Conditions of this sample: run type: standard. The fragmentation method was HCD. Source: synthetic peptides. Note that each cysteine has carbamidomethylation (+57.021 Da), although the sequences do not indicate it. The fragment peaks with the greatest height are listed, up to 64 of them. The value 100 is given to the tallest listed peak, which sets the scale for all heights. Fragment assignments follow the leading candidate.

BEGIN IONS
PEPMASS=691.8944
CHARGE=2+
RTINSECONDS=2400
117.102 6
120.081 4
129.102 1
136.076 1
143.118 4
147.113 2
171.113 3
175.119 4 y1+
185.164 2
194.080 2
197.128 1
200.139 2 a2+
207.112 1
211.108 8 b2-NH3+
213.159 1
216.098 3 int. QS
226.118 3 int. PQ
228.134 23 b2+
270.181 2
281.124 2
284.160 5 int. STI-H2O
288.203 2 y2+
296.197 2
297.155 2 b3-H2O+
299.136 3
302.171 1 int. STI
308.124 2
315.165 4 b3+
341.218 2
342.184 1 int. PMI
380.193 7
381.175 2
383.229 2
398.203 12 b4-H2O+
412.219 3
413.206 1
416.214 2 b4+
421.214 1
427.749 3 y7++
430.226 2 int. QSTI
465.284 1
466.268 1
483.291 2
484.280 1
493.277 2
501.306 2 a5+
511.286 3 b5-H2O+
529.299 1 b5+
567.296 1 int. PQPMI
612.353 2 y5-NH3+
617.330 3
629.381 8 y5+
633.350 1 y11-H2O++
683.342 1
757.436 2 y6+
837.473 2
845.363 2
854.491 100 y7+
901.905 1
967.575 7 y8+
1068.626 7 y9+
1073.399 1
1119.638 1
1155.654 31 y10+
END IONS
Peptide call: VQSTIPQPMIIR - 0.99
Modified residues: none; Formula: C61H107N17O17S; Bond coverage: 8 of 11; Order not shown by the fragments: V1-Q2, P8-I10